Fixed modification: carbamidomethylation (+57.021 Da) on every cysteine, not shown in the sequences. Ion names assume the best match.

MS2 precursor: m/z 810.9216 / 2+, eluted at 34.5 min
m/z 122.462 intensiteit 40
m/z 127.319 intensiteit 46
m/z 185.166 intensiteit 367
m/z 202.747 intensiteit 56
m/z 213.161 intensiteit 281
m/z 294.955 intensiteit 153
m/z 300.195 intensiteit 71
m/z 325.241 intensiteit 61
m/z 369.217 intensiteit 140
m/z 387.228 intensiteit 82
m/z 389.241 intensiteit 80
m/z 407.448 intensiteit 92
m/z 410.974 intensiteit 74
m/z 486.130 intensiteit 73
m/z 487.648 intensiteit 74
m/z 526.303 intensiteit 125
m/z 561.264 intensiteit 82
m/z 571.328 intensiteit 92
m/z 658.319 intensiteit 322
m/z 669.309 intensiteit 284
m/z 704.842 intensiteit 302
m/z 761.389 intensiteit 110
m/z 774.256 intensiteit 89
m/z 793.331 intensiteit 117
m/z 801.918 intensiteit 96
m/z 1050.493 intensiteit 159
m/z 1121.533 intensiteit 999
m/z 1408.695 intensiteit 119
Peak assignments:
389.241,y3 +LEK
526.303,y4 +H
1050.493,y8
1121.533,y9 +A
561.264,y9^2+
1408.695,y12 +SSI
704.842,y12^2+
761.389,y13^2+ +L
213.161,b2 +VL
300.195,b3 +S
387.228,b4 +S
369.217,b4-H2O
185.166,a2
801.918,parent-H2O^2+
Rank 1: VLSSIAEEEHHLEK [very high, 99%]
PTMs: none
Formula: C70H113N19O25
Calculated mass: 1619.8155 Da
Precursor mass error: +8.1 ppm
Explained intensity: 66%
Protein's organism: Homo sapiens
Neutral mass: 1619.829 Da

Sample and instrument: Organism: Homo sapiens. Ions fragmented via HCD.